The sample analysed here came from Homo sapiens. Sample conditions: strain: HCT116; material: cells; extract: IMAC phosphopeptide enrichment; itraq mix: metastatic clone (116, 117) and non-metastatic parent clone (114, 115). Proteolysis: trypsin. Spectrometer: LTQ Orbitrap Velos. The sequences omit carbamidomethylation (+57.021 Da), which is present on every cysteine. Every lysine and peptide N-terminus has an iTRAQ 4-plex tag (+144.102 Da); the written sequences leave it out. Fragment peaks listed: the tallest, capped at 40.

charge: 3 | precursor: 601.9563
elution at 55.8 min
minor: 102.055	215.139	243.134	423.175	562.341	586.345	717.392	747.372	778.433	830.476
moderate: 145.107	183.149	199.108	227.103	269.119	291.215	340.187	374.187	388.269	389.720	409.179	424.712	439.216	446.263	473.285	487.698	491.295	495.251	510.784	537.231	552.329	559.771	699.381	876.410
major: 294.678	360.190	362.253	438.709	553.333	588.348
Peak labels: y1 = 291.215 | y2 = 362.253 | y3 = 491.295 | y4 = 588.348 | y4^2 = 294.678 | y5 = 717.392 | y6 = 830.476 | b5^2 = 423.175 | b6^2 = 487.698 | y3-H2O = 473.285 | y5-H2O = 699.381 | b3-H3PO4 = 537.231 | b3-H3PO4^2 = 269.119 | b5-H3PO4 = 747.372 | b5-H3PO4^2 = 374.187 | b6-H3PO4 = 876.410 | b6-H3PO4^2 = 438.709 | b7-H3PO4^2 = 495.251 | b8-H3PO4^2 = 559.771 | internal-EP-CO = 199.108 | internal-LE-CO = 215.139 | internal-EP = 227.103 | internal-LE = 243.134 | internal-PLE = 340.187 | Imm-E = 102.055 | cleaved tag = 145.107 | b6-H3PO4^2 isotope = 439.216
Likeliest peptide: S[Phospho]RS[Phospho]PLELEPEAK
How sure: 0.99
Could also be: -
PTMs: phosphorylation on S1 and phosphorylation on S3
Chemical formula: C66[13C]6H124N18[15N]2O29P2
Theoretical neutral mass: 1802.8460 Da
Matched intensity: 76%
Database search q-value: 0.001
Source protein: DNA damage-binding protein 2 (DDB2, Q92466)
Position in protein: 24-35
Protein's organism: Homo sapiens
Measured neutral mass: 1802.847 Da
Stretches of unproven order: S1-L5